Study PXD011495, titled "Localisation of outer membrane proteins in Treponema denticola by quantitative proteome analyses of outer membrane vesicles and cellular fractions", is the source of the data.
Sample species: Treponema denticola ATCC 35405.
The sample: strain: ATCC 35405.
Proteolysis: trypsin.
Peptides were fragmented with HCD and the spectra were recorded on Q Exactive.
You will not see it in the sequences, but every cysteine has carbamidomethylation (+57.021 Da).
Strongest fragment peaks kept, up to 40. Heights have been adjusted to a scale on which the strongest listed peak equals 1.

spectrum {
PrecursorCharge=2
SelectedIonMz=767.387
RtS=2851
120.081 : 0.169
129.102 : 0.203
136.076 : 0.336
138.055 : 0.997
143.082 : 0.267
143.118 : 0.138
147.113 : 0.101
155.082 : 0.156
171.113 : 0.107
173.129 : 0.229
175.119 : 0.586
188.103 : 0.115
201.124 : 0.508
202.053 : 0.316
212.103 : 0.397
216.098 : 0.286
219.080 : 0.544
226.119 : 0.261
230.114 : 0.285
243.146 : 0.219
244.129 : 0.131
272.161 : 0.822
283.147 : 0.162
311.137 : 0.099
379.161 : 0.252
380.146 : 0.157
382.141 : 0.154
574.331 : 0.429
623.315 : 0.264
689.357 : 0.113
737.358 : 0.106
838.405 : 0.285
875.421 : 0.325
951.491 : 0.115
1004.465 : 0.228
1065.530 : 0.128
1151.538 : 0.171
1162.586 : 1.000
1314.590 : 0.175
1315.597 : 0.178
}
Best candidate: AATQPNITNGYIDR, probability 0.99
Modified residues: none
Molecular formula: C65H104N20O23
Calculated mass: 1532.7583 Da
Intensity explained: 30%
Bond coverage: 9 of 13
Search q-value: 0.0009
Source protein: Oligopeptide/dipeptide ABC transporter, periplasmic peptide-binding protein, putative (TDE_0985, Q73P15)
Residues: 330-343
Measured neutral mass: 1532.759 Da
Assigned peaks: 136.076 [immonium Y]; 143.082 [b2]; 175.119 [y1]; 226.119 [b3-H2O]; 244.129 [b3]; 623.315 [y5]; 737.358 [y6]; 838.405 [y7]; 951.491 [y8]; 1065.530 [y9]; 1162.586 [y10]